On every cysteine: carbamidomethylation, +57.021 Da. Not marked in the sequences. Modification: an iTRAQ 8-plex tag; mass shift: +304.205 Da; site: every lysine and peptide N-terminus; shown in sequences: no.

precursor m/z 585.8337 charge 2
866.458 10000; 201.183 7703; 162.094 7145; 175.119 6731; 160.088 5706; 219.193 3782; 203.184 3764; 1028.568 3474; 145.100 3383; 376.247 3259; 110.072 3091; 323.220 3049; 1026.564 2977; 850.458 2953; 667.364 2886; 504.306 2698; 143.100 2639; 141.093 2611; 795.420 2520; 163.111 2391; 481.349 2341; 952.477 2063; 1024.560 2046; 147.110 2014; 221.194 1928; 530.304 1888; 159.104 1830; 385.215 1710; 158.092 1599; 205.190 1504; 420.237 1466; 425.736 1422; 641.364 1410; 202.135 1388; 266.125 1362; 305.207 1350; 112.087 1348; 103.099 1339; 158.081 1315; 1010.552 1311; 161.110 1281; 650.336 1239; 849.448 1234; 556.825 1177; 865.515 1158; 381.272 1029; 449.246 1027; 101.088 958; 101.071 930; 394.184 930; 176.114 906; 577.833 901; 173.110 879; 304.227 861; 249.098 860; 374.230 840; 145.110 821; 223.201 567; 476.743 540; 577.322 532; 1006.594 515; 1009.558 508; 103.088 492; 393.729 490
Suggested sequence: AQHQQVR [99%]
Modifications: only the fixed ones
Elemental formula: C42[13C]7H83N18[15N]O14
Monoisotopic mass: 1169.6572 Da
Intensity explained: 25%
Bond coverage: 6 of 6
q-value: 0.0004
Source protein: Small ribosomal subunit protein eS1 (RPS3A, P61247)
Position in protein: 156-162
Organism: Homo sapiens
Measured neutral mass: 1169.653 Da
Specificity: one end was not made by the enzyme
Order not shown by the fragments: none
Assigned peaks: 175.119 = y(1), 530.304 = y(4), 667.364 = y(5), 795.420 = y(6), 376.247 = b(1), 504.306 = b(2), 641.364 = b(3), 385.215 = b(4)++, 449.246 = b(5)++, 158.092 = y(1)-NH3, 650.336 = y(5)-NH3, 577.322 = p-NH3++, 394.184 = QHQ internal, 101.071 = Imm-Q, 110.072 = Imm-H, 112.087 = Imm-R-NH3

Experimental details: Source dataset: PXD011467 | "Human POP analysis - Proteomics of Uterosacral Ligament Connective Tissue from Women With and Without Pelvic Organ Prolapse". Species: Homo sapiens. Sample conditions: material: uterosacral ligament connective tissue. Proteolysis was carried out with trypsin. Spectrometer: Q Exactive.